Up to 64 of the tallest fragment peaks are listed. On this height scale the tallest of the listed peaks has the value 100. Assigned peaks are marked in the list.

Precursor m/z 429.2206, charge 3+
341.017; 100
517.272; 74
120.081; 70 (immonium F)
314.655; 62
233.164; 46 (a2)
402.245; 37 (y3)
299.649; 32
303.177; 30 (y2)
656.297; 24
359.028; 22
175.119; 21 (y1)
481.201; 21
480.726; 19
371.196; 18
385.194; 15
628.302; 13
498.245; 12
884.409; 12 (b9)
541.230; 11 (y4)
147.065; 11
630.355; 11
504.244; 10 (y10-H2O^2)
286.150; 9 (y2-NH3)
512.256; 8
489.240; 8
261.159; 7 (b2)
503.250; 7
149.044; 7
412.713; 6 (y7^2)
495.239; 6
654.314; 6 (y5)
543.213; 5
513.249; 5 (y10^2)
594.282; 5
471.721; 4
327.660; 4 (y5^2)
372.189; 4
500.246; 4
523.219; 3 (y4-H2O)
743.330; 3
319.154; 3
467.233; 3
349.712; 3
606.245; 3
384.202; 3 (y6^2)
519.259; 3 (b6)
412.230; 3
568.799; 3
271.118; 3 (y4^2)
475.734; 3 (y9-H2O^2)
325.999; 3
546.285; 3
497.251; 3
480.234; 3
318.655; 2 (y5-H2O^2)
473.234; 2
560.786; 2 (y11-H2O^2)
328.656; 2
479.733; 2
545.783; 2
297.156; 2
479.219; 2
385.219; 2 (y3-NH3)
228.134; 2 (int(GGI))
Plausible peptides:
1. FIGSGGILDVQR, carrying an aluminium ion in place of three protons (+23.958 Da) at an undetermined site [90%]
Protein match: Protein-methionine-sulfoxide reductase catalytic subunit MsrP (msrP, Q8XB74); Protein positions: 297-308; Species: Escherichia coli; Observed mass: 1284.640 Da

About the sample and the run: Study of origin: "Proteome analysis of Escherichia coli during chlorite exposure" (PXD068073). Species: Escherichia coli. Proteins were subjected to digestion with trypsin. MS/MS acquired on Orbitrap Astral.